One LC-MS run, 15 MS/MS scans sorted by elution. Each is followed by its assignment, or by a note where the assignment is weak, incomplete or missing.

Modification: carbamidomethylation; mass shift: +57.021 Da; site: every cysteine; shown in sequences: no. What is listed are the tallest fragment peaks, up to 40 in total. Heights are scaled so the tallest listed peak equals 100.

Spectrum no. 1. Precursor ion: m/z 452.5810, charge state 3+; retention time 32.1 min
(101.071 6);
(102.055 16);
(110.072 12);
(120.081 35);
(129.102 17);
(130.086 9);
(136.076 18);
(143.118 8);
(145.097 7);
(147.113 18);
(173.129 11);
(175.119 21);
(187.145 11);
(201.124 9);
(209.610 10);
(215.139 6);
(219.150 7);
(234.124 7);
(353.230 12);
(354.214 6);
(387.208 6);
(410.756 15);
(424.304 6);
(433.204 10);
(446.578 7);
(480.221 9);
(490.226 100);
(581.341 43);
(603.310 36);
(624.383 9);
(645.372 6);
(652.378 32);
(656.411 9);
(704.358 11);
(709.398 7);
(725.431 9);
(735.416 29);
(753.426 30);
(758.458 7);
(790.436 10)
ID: (+26)-RAVVEATLGEER (0.70)
Assigned peaks: 102.055 (immonium E), 175.119 (y1+), 187.145 (int. TL-CO), 215.139 (int. TL), 353.230 (b3+), 433.204 (y3+), 446.578 (parent-H2O+++), 490.226 (y4+), 581.341 (b5+), 603.310 (y5+), 624.383 (a6+), 652.378 (b6+), 704.358 (y6+), 725.431 (a7+), 735.416 (b7-H2O+), 753.426 (b7+)

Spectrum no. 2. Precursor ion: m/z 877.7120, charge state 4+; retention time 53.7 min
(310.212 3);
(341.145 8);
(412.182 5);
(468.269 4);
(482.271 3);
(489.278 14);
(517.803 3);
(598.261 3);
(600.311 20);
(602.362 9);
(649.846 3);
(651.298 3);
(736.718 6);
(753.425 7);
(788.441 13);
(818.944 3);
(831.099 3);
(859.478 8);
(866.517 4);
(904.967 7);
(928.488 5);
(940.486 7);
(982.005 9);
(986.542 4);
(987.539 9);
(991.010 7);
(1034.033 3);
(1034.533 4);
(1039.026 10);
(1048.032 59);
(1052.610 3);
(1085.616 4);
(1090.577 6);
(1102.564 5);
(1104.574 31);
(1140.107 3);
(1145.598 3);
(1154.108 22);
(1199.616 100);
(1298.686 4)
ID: RPIDTAVISVTQFHAGDATNIVPDQAWIGGTVR selected as M+2 (0.99)
Residues whose order the peaks leave open: R1-D4, T5-V7, S9-V10, T11-A15, G16-D17, G29-R33
Assigned peaks: 310.212 (int. IVP), 341.145 (int. PDQ), 412.182 (int. PDQA), 468.269 (b9-H2O++), 482.271 (b4+), 489.278 (y5+), 517.803 (b10-H2O++), 598.261 (int. PDQAW), 600.311 (y11++), 602.362 (y6+), 649.846 (y12++), 736.718 (b21+++), 753.425 (b7+), 788.441 (y7+), 818.944 (b15++), 859.478 (y8+), 866.517 (b8+), 904.967 (b17++), 940.486 (b18++), 982.005 (b19-H2O++), 987.539 (y9+), 991.010 (b19++), 1039.026 (b20-H2O++), 1048.032 (b20++), 1052.610 (b10+), 1102.564 (y10+), 1104.574 (b21++), 1145.598 (b22-NH3++), 1154.108 (b22++), 1199.616 (y11+), 1298.686 (y12+)

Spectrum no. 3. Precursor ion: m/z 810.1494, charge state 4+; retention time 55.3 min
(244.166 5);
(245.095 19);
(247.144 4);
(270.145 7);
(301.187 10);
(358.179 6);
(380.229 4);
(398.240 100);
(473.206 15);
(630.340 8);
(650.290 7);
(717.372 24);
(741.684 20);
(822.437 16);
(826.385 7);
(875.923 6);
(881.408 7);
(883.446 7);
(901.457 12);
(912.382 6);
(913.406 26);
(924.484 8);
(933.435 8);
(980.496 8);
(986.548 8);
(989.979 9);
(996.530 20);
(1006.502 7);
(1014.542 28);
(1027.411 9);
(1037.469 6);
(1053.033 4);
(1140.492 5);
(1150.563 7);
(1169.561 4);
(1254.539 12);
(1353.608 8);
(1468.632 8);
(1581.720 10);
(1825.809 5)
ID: VFFVHSPSIPM(ox)LDVNIDFDAGSRYDPPGK selected as M+1 (0.90)
Residues whose order the peaks leave open: V1-F2, F3-H5, P7-S8, P10-M11, N15-D25, P27-K29
Assigned peaks: 245.095 (int. PM(ox)), 247.144 (b2+), 301.187 (y3+), 358.179 (int. IPM(ox)), 380.229 (y4-H2O+), 398.240 (y4+), 473.206 (int. PM(ox)LD), 630.340 (b5+), 717.372 (b6+), 741.684 (y20+++), 826.385 (y15++), 875.923 (y16++), 883.446 (b8-H2O+), 901.457 (b8+), 933.435 (y17++), 986.548 (a9+), 989.979 (y18++), 996.530 (b9-H2O+), 1014.542 (b9+), 1150.563 (b21-H2O++)

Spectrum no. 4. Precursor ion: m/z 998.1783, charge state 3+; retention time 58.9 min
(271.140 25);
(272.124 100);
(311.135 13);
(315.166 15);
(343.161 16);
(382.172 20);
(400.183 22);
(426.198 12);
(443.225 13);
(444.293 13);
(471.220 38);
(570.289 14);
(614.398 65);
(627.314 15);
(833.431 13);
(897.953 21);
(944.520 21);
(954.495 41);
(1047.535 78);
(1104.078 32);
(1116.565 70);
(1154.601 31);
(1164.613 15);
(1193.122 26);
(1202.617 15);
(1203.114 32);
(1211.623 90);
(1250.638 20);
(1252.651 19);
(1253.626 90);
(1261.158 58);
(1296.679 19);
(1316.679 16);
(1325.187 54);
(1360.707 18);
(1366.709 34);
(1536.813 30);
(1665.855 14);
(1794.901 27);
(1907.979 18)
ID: AEAAGAVNTLWIEEGLIHGDNTDGIGLVR selected as M+1 (0.99)
Residues whose order the peaks leave open: A1-A3, G15-L16, G19-D20, N21-D23, G24-I25, G26-R29
Assigned peaks: 271.140 (int. AAGA), 272.124 (b3+), 315.166 (a4+), 343.161 (b4+), 382.172 (b5-H2O+), 400.183 (b5+), 443.225 (a6+), 444.293 (y4+), 471.220 (b6+), 570.289 (b7+), 614.398 (y6+), 627.314 (y12++), 833.431 (y16++), 897.953 (y17++), 944.520 (y9+), 954.495 (y18++), 1047.535 (y19++), 1104.078 (y20++), 1116.565 (y11+), 1154.601 (y21++), 1202.617 (y22-H2O++), 1203.114 (y22-NH3++), 1211.623 (y22++), 1252.651 (y23-NH3++), 1253.626 (y12+), 1261.158 (y23++), 1296.679 (y24++), 1316.679 (y25-NH3++), 1325.187 (y25++), 1360.707 (y26++), 1366.709 (y13+), 1536.813 (y15+), 1665.855 (y16+), 1794.901 (y17+), 1907.979 (y18+)

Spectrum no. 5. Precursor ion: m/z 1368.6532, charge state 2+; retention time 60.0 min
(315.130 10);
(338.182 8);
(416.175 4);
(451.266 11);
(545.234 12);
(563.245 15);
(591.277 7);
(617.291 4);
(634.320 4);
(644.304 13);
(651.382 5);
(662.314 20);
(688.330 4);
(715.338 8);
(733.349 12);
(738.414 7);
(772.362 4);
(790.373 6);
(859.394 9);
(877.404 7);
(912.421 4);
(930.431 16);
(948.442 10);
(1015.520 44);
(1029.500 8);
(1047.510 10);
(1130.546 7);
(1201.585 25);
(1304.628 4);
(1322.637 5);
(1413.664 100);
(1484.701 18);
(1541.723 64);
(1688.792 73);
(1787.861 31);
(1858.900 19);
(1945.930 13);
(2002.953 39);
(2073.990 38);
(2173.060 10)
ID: AGADTFVAGSAVFGAPDADGGYSSILYR selected as M+1 (0.99)
Residues whose order the peaks leave open: A1-D4, P16-D17, G20-Y22, S24-I25, Y27-R28
Assigned peaks: 315.130 (b4+), 338.182 (y2+), 416.175 (b5+), 451.266 (y3+), 545.234 (b6-H2O+), 563.245 (b6+), 634.320 (a7+), 644.304 (b7-H2O+), 651.382 (y5+), 662.314 (b7+), 715.338 (b8-H2O+), 733.349 (b8+), 738.414 (y6+), 772.362 (b9-H2O+), 790.373 (b9+), 859.394 (b10-H2O+), 877.404 (b10+), 930.431 (b11-H2O+), 948.442 (b11+), 1015.520 (y9+), 1029.500 (b12-H2O+), 1047.510 (b12+), 1130.546 (y10+), 1201.585 (y11+), 1304.628 (b15-H2O+), 1322.637 (b15+), 1413.664 (y13+), 1484.701 (y14+), 1541.723 (y15+), 1688.792 (y16+), 1787.861 (y17+), 1858.900 (y18+), 1945.930 (y19+), 2002.953 (y20+), 2073.990 (y21+), 2173.060 (y22+)

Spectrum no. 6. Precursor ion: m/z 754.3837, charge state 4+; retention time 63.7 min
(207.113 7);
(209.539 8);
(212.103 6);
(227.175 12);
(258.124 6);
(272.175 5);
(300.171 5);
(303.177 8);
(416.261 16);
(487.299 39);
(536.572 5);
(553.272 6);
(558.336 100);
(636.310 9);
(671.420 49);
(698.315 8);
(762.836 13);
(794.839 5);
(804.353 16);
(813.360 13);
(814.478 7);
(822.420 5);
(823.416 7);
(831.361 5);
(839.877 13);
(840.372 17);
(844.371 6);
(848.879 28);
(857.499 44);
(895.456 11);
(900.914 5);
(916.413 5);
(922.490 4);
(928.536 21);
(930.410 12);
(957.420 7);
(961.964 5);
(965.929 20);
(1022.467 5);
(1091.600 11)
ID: LIPNNQVWRPCDGAETAYAWLAALQR selected as M+1 (0.90)
Residues whose order the peaks leave open: P3-A17, Q25-R26
Assigned peaks: 212.103 (int. PN), 227.175 (b2+), 258.124 (int. AW), 272.175 (int. WL-CO), 300.171 (int. WL), 303.177 (y2+), 416.261 (y3+), 487.299 (y4+), 553.272 (int. PNNQV), 558.336 (y5+), 671.420 (y6+), 857.499 (y7+), 928.536 (y8+), 961.964 (b17++), 1091.600 (y9+)

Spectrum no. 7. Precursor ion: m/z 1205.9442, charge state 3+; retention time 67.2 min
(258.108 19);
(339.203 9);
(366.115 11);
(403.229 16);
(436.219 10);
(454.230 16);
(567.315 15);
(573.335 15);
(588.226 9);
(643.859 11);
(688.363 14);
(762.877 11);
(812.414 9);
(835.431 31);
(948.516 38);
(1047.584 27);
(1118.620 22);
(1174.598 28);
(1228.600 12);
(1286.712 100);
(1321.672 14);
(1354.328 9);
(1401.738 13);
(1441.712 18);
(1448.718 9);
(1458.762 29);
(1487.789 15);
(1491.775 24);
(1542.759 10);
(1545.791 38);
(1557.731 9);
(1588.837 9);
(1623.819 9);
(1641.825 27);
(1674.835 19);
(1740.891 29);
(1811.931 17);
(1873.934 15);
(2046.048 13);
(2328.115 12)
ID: EQLTIWGERN(deam)NVTVVAQESGDPAAVIFDAVNAAK selected as M+2 (0.80) / EQLTIWGERNN(deam)VTVVAQESGDPAAVIFDAVNAAK selected as M+2 (0.10)
Assigned peaks, assuming the first: 258.108 (b2+), 339.203 (int. PAAV), 403.229 (y4+), 454.230 (b4-H2O+), 567.315 (b5-H2O+), 573.335 (y6+), 643.859 (y13++), 688.363 (y7+), 762.877 (b13-H2O++), 812.414 (b14-H2O++), 835.431 (y8+), 948.516 (y9+), 1047.584 (y10+), 1118.620 (y11+), 1228.600 (b10+), 1286.712 (y13+), 1401.738 (y14+), 1441.712 (b12+), 1458.762 (y15+), 1542.759 (b13+), 1545.791 (y16+), 1623.819 (b14-H2O+), 1641.825 (b14+), 1674.835 (y17+), 1740.891 (b15+), 1811.931 (b16+), 1873.934 (y19+), 2328.115 (b21+)

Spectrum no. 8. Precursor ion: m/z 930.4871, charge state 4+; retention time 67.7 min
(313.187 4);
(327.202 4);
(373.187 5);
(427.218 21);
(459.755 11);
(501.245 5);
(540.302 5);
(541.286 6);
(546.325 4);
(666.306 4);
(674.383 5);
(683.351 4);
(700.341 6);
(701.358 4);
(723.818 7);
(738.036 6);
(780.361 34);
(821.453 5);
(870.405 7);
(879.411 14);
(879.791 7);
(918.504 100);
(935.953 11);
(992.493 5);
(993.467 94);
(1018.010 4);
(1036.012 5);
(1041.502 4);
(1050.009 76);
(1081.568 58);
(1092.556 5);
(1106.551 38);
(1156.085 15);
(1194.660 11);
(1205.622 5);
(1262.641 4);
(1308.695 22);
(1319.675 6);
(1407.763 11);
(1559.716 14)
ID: DLPEHM(ox)AALAEHDIPTIDLLVVNLYPFQQTVAK selected as M+1 (0.98)
Residues whose order the peaks leave open: D1-H12, P15-T16, Q29-K33
Assigned peaks: 313.187 (int. VVN), 327.202 (int. VNL), 373.187 (int. PFQ), 427.218 (int. DIPT), 459.755 (y8++), 501.245 (int. PFQQ), 540.302 (int. PTIDL), 541.286 (y9++), 546.325 (y5+), 666.306 (b12++), 674.383 (y6+), 700.341 (b19+++), 701.358 (int. PFQQTV), 723.818 (b13++), 738.036 (b20+++), 780.361 (b14++), 821.453 (y7+), 870.405 (b16-H2O++), 879.411 (b16++), 879.791 (b24+++), 918.504 (y8+), 935.953 (b17++), 993.467 (b18++), 1050.009 (b19++), 1081.568 (y9+), 1106.551 (b20++), 1156.085 (b21++), 1194.660 (y10+), 1205.622 (b22++), 1262.641 (b23++), 1308.695 (y11+), 1407.763 (y12+), 1559.716 (b14+)

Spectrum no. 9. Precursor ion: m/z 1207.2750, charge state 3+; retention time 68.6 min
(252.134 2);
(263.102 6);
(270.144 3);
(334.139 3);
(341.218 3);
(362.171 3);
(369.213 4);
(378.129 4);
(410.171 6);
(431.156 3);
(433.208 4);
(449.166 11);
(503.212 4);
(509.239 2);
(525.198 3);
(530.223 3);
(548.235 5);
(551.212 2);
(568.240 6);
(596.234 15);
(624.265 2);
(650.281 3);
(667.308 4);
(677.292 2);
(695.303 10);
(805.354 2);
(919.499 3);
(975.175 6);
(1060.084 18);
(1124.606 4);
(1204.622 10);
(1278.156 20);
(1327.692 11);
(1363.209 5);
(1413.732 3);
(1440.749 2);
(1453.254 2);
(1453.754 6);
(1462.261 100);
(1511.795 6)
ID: ADFDFVPTAVFCEPAIGAVGLTEAQAIAAAGRPER selected as M+2 (0.90)
Residues whose order the peaks leave open: A1-F3, P14-I16, G17-L21, T22-R35
Assigned peaks: 252.134 (int. PTA-H2O), 263.102 (int. DF), 270.144 (int. PTA), 334.139 (b3+), 341.218 (int. IGAV), 362.171 (int. DFV), 369.213 (int. VPTA), 378.129 (int. DFD), 410.171 (int. FDF), 431.156 (b4-H2O+), 449.166 (b4+), 509.239 (int. FDFV), 525.198 (int. DFDF), 568.240 (a5+), 596.234 (b5+), 667.308 (a6+), 677.292 (b6-H2O+), 695.303 (b6+), 919.499 (y19++), 1060.084 (y22++), 1124.606 (y23++), 1204.622 (y24++), 1278.156 (y25++), 1327.692 (y26++), 1363.209 (y27++), 1413.732 (y28++), 1440.749 (y14+), 1453.254 (y29-H2O++), 1453.754 (y29-NH3++), 1462.261 (y29++), 1511.795 (y30++)

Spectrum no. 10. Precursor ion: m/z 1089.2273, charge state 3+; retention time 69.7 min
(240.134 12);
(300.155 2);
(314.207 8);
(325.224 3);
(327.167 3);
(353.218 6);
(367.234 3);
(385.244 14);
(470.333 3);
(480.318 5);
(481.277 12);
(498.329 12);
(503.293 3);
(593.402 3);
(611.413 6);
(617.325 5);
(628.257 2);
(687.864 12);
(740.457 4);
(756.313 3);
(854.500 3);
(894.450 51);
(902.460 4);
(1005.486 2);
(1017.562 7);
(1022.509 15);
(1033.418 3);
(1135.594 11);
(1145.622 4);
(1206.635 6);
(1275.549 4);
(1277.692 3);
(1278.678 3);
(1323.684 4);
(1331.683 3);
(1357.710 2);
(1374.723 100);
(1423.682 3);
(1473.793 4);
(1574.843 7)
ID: TLVAILENYQN(deam)ADGSVTVPAALQPYMGGITR selected as M+2 (0.85)
Residues whose order the peaks leave open: T1-V3, N11-A12, D13-V16, P19-A20, P24-M26, G27-R31
Assigned peaks: 240.134 (int. PAA), 314.207 (b3+), 353.218 (int. PAAL), 367.234 (b4-H2O+), 385.244 (b4+), 470.333 (a5+), 480.318 (b5-H2O+), 481.277 (int. PAALQ), 498.329 (b5+), 503.293 (y5+), 593.402 (b6-H2O+), 611.413 (b6+), 687.864 (y13++), 740.457 (b7+), 854.500 (b8+), 894.450 (y8+), 1005.486 (y9-NH3+), 1017.562 (b9+), 1022.509 (y9+), 1135.594 (y10+), 1145.622 (b10+), 1206.635 (y11+), 1331.683 (b12+), 1374.723 (y13+), 1473.793 (y14+), 1574.843 (y15+)

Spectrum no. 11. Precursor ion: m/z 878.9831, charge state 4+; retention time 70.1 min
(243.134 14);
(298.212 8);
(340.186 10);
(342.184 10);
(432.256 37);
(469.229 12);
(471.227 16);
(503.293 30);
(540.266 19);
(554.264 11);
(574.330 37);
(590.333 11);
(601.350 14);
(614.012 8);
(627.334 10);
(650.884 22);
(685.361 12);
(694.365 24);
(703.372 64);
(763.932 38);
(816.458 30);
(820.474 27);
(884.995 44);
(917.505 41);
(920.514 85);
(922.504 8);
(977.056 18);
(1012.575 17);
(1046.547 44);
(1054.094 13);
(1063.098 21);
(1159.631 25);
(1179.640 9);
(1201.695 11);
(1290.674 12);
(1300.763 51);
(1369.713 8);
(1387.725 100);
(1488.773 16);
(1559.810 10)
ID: ALIEAEKPHLVVPEIEAIATPMLETLEAAGTVR selected as M+1 (0.99)
Residues whose order the peaks leave open: A1-I3, E4-E6, K7-V11, P13-E14, G30-R33
Assigned peaks: 243.134 (int. IE), 298.212 (b3+), 340.186 (int. PEI), 342.184 (int. PML), 432.256 (y4+), 469.229 (int. PEIE), 471.227 (int. PMLE), 503.293 (y5+), 540.266 (int. PEIEA), 574.330 (y6+), 590.333 (b16+++), 601.350 (b11++), 614.012 (b17+++), 627.334 (b6+), 650.884 (b12++), 685.361 (y7-H2O+), 694.365 (y13++), 703.372 (y7+), 763.932 (b14++), 816.458 (y8+), 820.474 (b15++), 884.995 (b16++), 917.505 (y9+), 920.514 (b17++), 977.056 (b18++), 1012.575 (b19++), 1046.547 (y10+), 1054.094 (b20-H2O++), 1063.098 (b20++), 1159.631 (y11+), 1201.695 (b11+), 1290.674 (y12+), 1300.763 (b12+), 1369.713 (y13-H2O+), 1387.725 (y13+), 1488.773 (y14+), 1559.810 (y15+)

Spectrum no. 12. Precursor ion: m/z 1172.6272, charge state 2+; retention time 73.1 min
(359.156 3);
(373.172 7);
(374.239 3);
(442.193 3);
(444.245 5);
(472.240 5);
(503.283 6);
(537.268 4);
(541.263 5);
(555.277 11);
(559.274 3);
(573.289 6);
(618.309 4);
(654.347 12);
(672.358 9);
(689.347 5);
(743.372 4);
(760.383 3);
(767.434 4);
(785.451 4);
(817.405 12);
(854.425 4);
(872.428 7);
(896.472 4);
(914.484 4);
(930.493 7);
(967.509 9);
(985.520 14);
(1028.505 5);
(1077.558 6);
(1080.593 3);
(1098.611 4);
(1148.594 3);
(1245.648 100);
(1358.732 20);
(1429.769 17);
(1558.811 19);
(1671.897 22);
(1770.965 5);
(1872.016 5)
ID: LGSDVTVLEALPAFLGAADEGVAK selected as M+1 (0.99)
Residues whose order the peaks leave open: L1-D4, G21-K24
Assigned peaks: 359.156 (int. GSDV), 373.172 (b4+), 374.239 (y4+), 444.245 (a5+), 472.240 (b5+), 503.283 (y5+), 555.277 (b6-H2O+), 573.289 (b6+), 618.309 (y6+), 654.347 (b7-H2O+), 672.358 (b7+), 689.347 (y7+), 760.383 (y8+), 767.434 (b8-H2O+), 817.405 (y9+), 896.472 (b9-H2O+), 914.484 (b9+), 930.493 (y10+), 967.509 (b10-H2O+), 985.520 (b10+), 1077.558 (y11+), 1080.593 (b11-H2O+), 1098.611 (b11+), 1148.594 (y12+), 1245.648 (y13+), 1358.732 (y14+), 1429.769 (y15+), 1558.811 (y16+), 1671.897 (y17+), 1770.965 (y18+), 1872.016 (y19+)

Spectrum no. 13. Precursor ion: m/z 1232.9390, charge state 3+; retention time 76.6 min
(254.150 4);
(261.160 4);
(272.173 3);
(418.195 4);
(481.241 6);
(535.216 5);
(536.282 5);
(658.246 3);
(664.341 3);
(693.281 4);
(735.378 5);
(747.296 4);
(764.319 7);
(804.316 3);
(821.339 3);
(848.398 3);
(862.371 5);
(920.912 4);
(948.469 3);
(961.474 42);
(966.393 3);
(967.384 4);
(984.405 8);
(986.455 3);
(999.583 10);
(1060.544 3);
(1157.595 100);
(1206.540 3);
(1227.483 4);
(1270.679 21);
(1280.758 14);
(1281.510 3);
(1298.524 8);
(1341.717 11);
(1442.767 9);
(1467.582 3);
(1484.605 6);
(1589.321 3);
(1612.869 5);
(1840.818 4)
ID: QNYESAAGYGDAAWGSLVELGLTALPVPEAQGGFAGK selected as M+2 (0.99)
Residues whose order the peaks leave open: Q1-E4, S5-A6, G10-A12, G15-V18, E19-L20, G21-L22, P28-E29, G32-K37
Assigned peaks: 481.241 (y10++), 535.216 (b4+), 536.282 (y6+), 664.341 (y7+), 693.281 (b6+), 735.378 (y8+), 747.296 (b7-NH3+), 764.319 (b7+), 804.316 (b8-NH3+), 821.339 (b8+), 961.474 (y10+), 966.393 (b9-H2O+), 967.384 (b9-NH3+), 984.405 (b9+), 1060.544 (y11+), 1157.595 (y12+), 1227.483 (b12+), 1270.679 (y13+), 1281.510 (b13-NH3+), 1298.524 (b13+), 1341.717 (y14+), 1442.767 (y15+), 1467.582 (b14-NH3+), 1484.605 (b14+), 1612.869 (y17+), 1840.818 (b18+)

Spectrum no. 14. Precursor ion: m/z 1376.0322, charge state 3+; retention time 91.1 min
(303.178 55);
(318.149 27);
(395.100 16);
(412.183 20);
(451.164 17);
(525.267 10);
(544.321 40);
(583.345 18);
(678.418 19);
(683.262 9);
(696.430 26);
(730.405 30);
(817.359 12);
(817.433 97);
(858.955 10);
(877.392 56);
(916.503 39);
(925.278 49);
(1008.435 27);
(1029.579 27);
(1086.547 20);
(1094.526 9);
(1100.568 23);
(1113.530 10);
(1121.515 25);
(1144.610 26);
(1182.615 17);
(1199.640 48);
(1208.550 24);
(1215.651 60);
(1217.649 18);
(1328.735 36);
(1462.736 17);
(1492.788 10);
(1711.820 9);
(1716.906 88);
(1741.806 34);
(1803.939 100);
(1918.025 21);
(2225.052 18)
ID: ELLLNISEMGVPTGTEYLDMISPQYIADLVSWGAIGAR selected as M+3 (0.90)
Residues whose order the peaks leave open: E1-N5, S7-G10, P12-I21, P23-Y25, G33-I35, G36-R38
Assigned peaks: 303.178 (y3+), 544.321 (y6+), 583.345 (b5+), 678.418 (b6-H2O+), 696.430 (b6+), 730.405 (y7+), 817.433 (y8+), 858.955 (y16++), 916.503 (y9+), 1029.579 (y10+), 1100.568 (b10+), 1144.610 (y11+), 1182.615 (b11-NH3+), 1199.640 (b11+), 1215.651 (y12+), 1328.735 (y13+), 1462.736 (y27++), 1716.906 (y16+), 1803.939 (y17+)

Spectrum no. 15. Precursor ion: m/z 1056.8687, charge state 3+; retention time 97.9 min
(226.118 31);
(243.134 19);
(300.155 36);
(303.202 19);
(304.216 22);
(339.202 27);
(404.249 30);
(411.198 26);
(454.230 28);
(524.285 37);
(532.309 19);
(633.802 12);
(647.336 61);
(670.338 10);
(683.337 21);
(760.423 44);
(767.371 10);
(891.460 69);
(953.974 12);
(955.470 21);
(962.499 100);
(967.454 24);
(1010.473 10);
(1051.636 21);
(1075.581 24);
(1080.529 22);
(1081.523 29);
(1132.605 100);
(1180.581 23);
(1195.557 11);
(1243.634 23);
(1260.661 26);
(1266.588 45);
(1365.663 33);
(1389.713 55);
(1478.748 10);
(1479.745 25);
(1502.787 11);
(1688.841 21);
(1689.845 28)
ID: ANPQIDQEALDAVIGEIEQGIAMLN(deam)QTVGK selected as M+2 (0.90)
Residues whose order the peaks leave open: A1-Q4, D6-Q7, E8-A9, G15-E16, V28-K30
Assigned peaks: 226.118 (int. PQ), 243.134 (int. EI), 300.155 (int. ALD), 303.202 (y3+), 339.202 (int. PQI), 404.249 (y4+), 411.198 (b4+), 454.230 (int. PQID), 524.285 (b5+), 532.309 (y5+), 647.336 (y6+), 760.423 (y7+), 767.371 (b7+), 891.460 (y8+), 962.499 (y9+), 967.454 (b9+), 1075.581 (y10+), 1080.529 (b10+), 1081.523 (b10+ isotope), 1132.605 (y11+), 1195.557 (b11+), 1243.634 (y12-NH3+), 1260.661 (y12+), 1266.588 (b12+), 1365.663 (b13+), 1389.713 (y13+), 1478.748 (b14+), 1479.745 (b14+ isotope), 1502.787 (y14+), 1688.841 (y16+), 1689.845 (y16+ isotope)

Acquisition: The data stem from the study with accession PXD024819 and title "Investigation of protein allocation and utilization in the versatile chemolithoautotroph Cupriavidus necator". Taxonomy: Cupriavidus necator H16. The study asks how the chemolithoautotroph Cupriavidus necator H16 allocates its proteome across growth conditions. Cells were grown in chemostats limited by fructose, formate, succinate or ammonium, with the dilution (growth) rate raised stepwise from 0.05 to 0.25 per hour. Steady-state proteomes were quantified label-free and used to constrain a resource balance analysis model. The sample: strain: H16 (DSM 428); genome: GCA_000009285.2; material: whole cells; setting: chemostat steady state; medium: minimal medium, ammonium limitation (fructose carbon source); dilution rate: 0.25 per hour. The digesting enzyme was trypsin. Instrument: Q Exactive HF, HCD.